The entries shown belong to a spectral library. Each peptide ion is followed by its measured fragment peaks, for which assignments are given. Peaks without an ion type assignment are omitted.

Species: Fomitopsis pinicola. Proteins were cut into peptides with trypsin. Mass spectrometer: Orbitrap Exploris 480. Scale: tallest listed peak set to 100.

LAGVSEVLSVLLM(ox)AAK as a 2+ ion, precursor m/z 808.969
• 129.103 / 63 (y1-H2O)
• 147.113 / 16 (y1)
• 157.133 / 34 (a2)
• 185.129 / 59 (b2)
• 186.130 / 13 (b2 13C)
• 200.140 / 19 (y2-H2O)
• 228.134 / 13 (int AGV)
• 242.149 / 100 (b3)
• 244.129 / 18 (int GVS)
• 289.185 / 17 (y3)
• 410.239 / 16 (b5-H2O)
• 662.393 / 23 (y6)
• 761.461 / 16 (y7)
• 784.495 / 23 (y8-CH4SO)
• 848.490 / 53 (y8)
• 897.580 / 34 (y9-CH4SO)
• 961.569 / 42 (y9)
• 962.574 / 43 (y9 13C)
• 996.651 / 19 (y10-CH4SO)
• 1060.644 / 41 (y10)
• 1189.690 / 17 (y11)
• 1212.715 / 47 (y12-CH4SO)
• 1276.731 / 60 (y12)
Chance of being right: 99%

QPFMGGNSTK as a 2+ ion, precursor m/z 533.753
• 120.081 / 100 (immonium F)
• 129.102 / 88 (y1-H2O)
• 147.113 / 39 (y1)
• 208.109 / 33 (b2-H2O)
• 209.093 / 31 (b2-NH3)
• 449.236 / 60 (y4)
• 506.263 / 21 (y5)
• 524.751 / 23 (precursor-H2O++)
• 525.251 / 24 (precursor-H2O++ 13C)
• 563.279 / 74 (y6)
• 694.319 / 36 (y7)
• 841.384 / 33 (y8)
Chance of being right: 99%

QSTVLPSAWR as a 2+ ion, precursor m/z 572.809
• 159.092 / 100 (immonium W)
• 175.119 / 24 (y1)
• 198.087 / 11 (b2-H2O)
• 216.097 / 8 (b2)
• 299.137 / 7 (b3-H2O)
• 308.663 / 5 (y5++)
• 398.206 / 7 (b4-H2O)
• 399.189 / 6 (b4-NH3)
• 519.268 / 6 (y4)
• 563.801 / 14 (precursor-H2O++)
• 616.320 / 87 (y5)
• 729.406 / 28 (y6)
• 828.472 / 12 (y7)
• 929.519 / 21 (y8)
• 1016.558 / 7 (y9)
Chance of being right: 99%